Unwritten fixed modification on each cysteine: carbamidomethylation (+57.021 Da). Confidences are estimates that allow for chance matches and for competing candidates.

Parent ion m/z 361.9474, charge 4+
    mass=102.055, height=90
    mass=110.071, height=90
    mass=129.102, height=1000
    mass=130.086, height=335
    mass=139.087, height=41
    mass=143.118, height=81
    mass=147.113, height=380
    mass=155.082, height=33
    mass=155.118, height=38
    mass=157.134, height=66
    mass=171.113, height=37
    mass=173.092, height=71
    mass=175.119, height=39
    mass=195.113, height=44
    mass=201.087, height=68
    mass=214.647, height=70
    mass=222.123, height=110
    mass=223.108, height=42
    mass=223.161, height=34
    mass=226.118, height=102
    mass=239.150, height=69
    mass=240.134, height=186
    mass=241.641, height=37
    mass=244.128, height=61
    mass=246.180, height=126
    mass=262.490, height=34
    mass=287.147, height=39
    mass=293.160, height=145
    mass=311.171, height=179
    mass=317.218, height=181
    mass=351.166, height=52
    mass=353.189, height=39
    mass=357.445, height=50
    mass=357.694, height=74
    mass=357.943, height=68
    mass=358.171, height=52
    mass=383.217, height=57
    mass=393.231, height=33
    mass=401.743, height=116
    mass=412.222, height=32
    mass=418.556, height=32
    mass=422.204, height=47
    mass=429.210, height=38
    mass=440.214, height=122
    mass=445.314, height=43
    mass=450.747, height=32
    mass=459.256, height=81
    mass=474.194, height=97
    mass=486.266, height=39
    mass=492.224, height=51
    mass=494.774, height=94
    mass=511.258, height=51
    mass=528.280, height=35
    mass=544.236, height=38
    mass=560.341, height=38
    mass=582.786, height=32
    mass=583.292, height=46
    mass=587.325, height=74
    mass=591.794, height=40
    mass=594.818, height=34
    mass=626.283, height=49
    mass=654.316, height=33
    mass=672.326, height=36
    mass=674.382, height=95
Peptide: QKAEADKNDKAVK [99%]
Modified residues: none
Theoretical neutral mass: 1443.7682 Da
Precursor mass error: -5.3 ppm
Share of listed intensity explained: 73%
Backbone bonds with an ion: 10 of 12
Ions assigned: {"147.113": "y1 +K", "246.180": "y2 +V", "317.218": "y3 +A", "445.314": "y4 +K", "223.161": "y4^2", "560.341": "y5 +D", "674.382": "y6 +N", "401.743": "y7^2 +K", "459.256": "y8^2 +D", "494.774": "y9^2 +A", "594.818": "y11^2 +AE", "528.280": "b5", "129.102": "y1-H2O", "130.086": "y1-NH3", "214.647": "y4-NH3^2", "393.231": "y7-NH3^2", "450.747": "y8-NH3^2", "486.266": "y9-NH3^2", "239.150": "b2-H2O", "240.134": "b2-NH3", "311.171": "b3-NH3", "440.214": "b4-NH3", "626.283": "b6-NH3", "492.224": "b9-NH3^2", "591.794": "b11-NH3^2", "357.445": "precursor-H2O^4", "357.694": "precursor-NH3^4", "143.118": "internal AV-CO", "171.113": "internal AV", "173.092": "internal AE-CO", "201.087": "internal AE", "244.128": "internal DK", "358.171": "internal DKN", "429.210": "internal ADKN", "102.055": "immonium E", "357.943": "precursor-NH3^4 M+1"}

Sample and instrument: The material is from Homo sapiens. Sample details: material: cell line; strain: PEO1. The digesting enzyme was trypsin. The data were collected using HCD fragmentation.